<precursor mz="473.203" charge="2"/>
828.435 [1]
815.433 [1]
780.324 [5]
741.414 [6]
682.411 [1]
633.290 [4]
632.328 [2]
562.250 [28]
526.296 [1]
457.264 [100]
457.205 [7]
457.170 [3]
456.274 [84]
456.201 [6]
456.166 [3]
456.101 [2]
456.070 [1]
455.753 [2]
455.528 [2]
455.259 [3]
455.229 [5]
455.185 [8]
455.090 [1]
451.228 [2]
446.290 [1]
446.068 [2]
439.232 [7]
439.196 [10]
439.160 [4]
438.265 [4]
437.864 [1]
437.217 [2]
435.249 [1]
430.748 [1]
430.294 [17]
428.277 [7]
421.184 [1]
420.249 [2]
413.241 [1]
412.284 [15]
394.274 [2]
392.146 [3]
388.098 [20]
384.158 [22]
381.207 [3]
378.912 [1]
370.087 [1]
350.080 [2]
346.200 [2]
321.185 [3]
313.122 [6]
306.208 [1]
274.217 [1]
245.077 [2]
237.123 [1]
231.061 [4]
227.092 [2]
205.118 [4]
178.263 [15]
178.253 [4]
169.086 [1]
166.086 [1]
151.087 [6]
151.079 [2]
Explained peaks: 166.086 [y1], 313.122 [y2], 384.158 [y3], 245.077 [b2], 392.146 [b3], 562.250 [b5], 633.290 [b6], 780.324 [b7]
Peptide call: DEFAVAM(ox)F
Estimated confidence: high, 99%
Modified residues: oxidation on M7; Theoretical neutral mass: 944.3950 Da; Intensity explained: 15%; Bonds covered: 5 of 7; Order not shown by the fragments: D1-E2, A4-V5

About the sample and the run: In terms of species, the sample is from Homo sapiens. Tissue lysed in CHAPS buffer; HLA-I (W6/32) and HLA-II (Tü39/L243) immunoaffinity purification, TFA elution, ultrafiltration; some ZipTip C18 desalted, others direct injection; label-free DDA on Orbitrap Fusion Lumos. Conditions of this sample: material: brain tumor tissue; clinical group: medulloblastoma; extract: HLA class I immunoprecipitation (W6/32). The samples were not digested with a protease. The fragmentation method was CID, and the measurements were made on Orbitrap Fusion Lumos.